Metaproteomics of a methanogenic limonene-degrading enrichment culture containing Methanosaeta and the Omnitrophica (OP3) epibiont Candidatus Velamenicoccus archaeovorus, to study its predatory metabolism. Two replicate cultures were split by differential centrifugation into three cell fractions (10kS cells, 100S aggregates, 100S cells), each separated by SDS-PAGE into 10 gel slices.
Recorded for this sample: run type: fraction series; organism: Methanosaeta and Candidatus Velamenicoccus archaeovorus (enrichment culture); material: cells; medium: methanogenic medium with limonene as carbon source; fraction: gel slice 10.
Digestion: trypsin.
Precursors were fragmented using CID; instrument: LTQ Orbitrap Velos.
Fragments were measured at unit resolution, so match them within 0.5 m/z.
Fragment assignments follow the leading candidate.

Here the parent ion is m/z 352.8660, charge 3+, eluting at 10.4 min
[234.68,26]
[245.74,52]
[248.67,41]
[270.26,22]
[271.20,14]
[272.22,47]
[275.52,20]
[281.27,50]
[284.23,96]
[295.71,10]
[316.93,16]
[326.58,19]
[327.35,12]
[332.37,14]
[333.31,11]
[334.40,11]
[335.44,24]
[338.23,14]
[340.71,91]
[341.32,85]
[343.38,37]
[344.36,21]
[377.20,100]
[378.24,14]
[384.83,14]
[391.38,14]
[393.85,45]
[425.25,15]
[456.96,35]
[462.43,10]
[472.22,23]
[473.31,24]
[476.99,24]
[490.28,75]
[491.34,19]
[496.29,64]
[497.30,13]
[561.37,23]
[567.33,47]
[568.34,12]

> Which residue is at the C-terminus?
Lysine (K)

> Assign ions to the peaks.
mz,ion
377.20,y_3
490.28,y_4
561.37,y_5
281.27,y_5(2+)
316.93,y_6(2+)
393.85,y_8(2+)
425.25,b_4
496.29,b_5
248.67,b_5(2+)
567.33,b_6
284.23,b_6(2+)
340.71,b_7(2+)
391.38,b_8(2+)
473.31,y_4-NH3
378.24,y_3 isotope
491.34,y_4 isotope
497.30,b_5 isotope
568.34,b_6 isotope

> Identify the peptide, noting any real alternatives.
NRPGAALTEK
Estimated probability: 0.99